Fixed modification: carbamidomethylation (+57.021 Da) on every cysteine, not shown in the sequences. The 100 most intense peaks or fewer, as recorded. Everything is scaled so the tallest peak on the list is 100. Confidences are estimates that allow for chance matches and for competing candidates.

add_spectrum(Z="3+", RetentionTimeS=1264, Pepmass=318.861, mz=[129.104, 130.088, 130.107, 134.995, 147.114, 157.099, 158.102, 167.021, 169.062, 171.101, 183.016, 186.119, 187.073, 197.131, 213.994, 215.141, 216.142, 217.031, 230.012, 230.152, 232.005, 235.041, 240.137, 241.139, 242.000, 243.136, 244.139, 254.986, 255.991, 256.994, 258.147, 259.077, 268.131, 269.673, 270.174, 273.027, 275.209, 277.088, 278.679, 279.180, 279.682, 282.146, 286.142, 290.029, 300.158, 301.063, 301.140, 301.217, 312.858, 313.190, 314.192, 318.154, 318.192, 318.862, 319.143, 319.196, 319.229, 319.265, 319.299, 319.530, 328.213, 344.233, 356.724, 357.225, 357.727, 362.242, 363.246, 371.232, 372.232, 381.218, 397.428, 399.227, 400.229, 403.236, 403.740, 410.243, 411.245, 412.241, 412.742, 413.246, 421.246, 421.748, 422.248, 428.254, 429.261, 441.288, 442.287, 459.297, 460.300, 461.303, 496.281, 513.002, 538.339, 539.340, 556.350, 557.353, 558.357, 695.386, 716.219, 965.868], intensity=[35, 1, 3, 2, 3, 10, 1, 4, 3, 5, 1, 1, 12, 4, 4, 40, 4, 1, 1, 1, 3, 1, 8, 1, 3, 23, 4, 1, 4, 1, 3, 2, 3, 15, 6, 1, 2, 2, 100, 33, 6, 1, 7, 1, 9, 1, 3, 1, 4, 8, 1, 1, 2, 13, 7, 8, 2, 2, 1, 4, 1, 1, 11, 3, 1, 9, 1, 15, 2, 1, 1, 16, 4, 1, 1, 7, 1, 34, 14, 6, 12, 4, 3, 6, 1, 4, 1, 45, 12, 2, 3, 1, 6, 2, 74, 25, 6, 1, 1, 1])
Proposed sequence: LEGVPPSKK
Match confidence: confident, 99%
Bonds covered: 8 of 8
Measured neutral mass: 953.561 Da
Order taken from the database: none
Fragment assignments: y1-18 129.10; y1-17 130.09; y1-18 M+1 130.11; y1 147.11; internal-GV 157.10; internal-GV M+1 158.10; internal-EG-18 169.06; internal-EG 187.07; internal-VP 197.13; a2 215.14; a2 M+1 216.14; y4(2+) 230.15; b2 243.14; b2 M+1 244.14; internal-EGV-18 268.13; y5-18(2+) 269.67; y5-18(2+) M+1 270.17; y2 275.21; y5(2+) 278.68; y5(2+) M+1 279.18; y5(2+) M+2 279.68; b3-18 282.15; internal-EGV 286.14; b3 300.16; precursor-18(3+) 312.86; precursor-17(3+) 313.19; precursor(3+) 318.86; precursor(3+) M+1 319.20; y6(2+) 328.21; y3-18 344.23; y7(2+) 356.72; y7(2+) M+1 357.23; y7(2+) M+2 357.73; y3 362.24; y3 M+1 363.25; a4 371.23; a4 M+1 372.23; b4-18 381.22; b4 399.23; b4 M+1 400.23; internal-PPSK 410.24; internal-PPSK M+1 411.25; y8-18(2+) 412.24; y8-18(2+) M+1 412.74; y8-18(2+) M+2 413.25; y8(2+) 421.25; y8(2+) M+1 421.75; y8(2+) M+2 422.25; y4-18 441.29; y4-18 M+1 442.29; y4 459.30; y4 M+1 460.30; y4 M+2 461.30; b5 496.28; y5-18 538.34; y5-18 M+1 539.34; y5 556.35; y5 M+1 557.35; y5 M+2 558.36

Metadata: Species sampled: Homo sapiens. For these spectra the fragmentation method was HCD.